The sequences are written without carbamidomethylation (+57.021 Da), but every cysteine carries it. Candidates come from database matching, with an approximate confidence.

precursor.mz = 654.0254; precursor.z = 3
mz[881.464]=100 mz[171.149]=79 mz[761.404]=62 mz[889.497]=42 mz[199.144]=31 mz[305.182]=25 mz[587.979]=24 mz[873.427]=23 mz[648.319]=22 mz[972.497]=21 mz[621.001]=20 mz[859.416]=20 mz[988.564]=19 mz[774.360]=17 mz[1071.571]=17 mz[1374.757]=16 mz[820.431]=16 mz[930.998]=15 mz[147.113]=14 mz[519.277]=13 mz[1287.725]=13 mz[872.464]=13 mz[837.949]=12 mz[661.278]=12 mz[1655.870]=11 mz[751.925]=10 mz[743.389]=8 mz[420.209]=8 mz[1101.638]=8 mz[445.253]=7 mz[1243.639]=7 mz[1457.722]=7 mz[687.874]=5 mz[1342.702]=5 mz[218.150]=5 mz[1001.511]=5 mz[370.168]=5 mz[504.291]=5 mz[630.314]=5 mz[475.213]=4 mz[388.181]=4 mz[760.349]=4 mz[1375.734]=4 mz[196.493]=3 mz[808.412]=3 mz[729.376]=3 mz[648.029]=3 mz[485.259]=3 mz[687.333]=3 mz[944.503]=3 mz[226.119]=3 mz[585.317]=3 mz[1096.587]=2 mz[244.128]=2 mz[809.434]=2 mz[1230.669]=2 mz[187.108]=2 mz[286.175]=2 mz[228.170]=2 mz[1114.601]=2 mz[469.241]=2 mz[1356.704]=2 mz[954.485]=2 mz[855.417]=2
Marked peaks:
147.113 → y1 +K
218.150 → y2 +A
305.182 → y3 +S
420.209 → y4 +D
519.277 → y5 +V
648.319 → y6 +E
761.404 → y7 +L
889.497 → y8 +K
445.253 → y8²⁺
988.564 → y9 +V
1287.725 → y12 +GEI
1374.757 → y13 +S
687.874 → y13²⁺
751.925 → y14²⁺ +K
809.434 → y15²⁺ +D
837.949 → y16²⁺ +G
881.464 → y17²⁺ +S
587.979 → y17³⁺
930.998 → y18²⁺ +V
621.001 → y18³⁺
199.144 → b2 +VV
286.175 → b3 +S
859.416 → b9
972.497 → b10 +I
1071.571 → b11 +V
1655.870 → b16
630.314 → y6-H2O
743.389 → y7-H2O
872.464 → y8-NH3
954.485 → b10-H2O
171.149 → a2
944.503 → a10
187.108 → internal-VS
228.170 → internal-VK
244.128 → internal-DK
388.181 → internal-SGDK
Top candidate: VVSGDKSGEIVKLEVDSAK
Estimated confidence: confident
Modified residues: none; Monoisotopic mass: 1959.0524 Da; Precursor mass error: +1.0 ppm; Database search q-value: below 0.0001; Protein match: Dihydrolipoyl dehydrogenase (SMACR_08297, A0A8S8ZJB7); Protein positions: 275-293; Taxon: Sordaria macrospora; Order taken from the database: G8-E9

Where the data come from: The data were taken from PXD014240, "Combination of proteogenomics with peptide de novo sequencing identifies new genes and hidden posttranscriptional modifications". The sample was prepared from Sordaria macrospora. Experimental condition: strain: R19027 (wild type); genotype: wild type; genome: PRJNA391581; material: mycelium; time: 7 days; medium: BMM liquid medium; method: trypsin digestion, pH 8. Protein digestion was performed with trypsin.